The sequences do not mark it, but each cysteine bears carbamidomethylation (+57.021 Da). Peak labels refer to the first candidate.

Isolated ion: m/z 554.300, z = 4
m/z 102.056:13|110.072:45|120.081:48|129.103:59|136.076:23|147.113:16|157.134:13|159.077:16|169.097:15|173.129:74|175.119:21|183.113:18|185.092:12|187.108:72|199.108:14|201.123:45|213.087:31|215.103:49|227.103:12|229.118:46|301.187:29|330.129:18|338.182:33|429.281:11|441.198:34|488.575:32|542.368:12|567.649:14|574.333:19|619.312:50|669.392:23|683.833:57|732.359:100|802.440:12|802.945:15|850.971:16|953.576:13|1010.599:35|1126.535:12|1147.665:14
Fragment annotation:
* 110.072 = immonium H
* 129.103 = y1-H2O
* 147.113 = y1
* 201.123 = a2
* 229.118 = b2
* 301.187 = y3
* 330.129 = int. DVD
* 429.281 = y4
* 441.198 = int. PDID
* 542.368 = y5
* 567.649 = y16+++
* 574.333 = y11++
* 802.440 = y15++
* 802.945 = y15++ isotope
* 850.971 = y16++
* 953.576 = y9
* 1010.599 = y10
* 1147.665 = y11
Proposed peptides: {"IDVDAPDIDIHGPDAKLKGPK": 0.99}
Chemical formula: C98H160N26O32
Monoisotopic mass: 2213.1692 Da
Intensity explained: 38%
Cleavages seen: 10 of 20
Protein's organism: Homo sapiens
Order taken from the database: I1-D2, V3-A5, D7-I10, P13-K16, G19-P20

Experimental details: Taxon: Homo sapiens. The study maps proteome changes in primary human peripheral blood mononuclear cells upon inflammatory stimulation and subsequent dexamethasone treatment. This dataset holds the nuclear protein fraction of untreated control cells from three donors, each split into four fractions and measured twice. The sample was digested using trypsin. Fragmentation mode: HCD.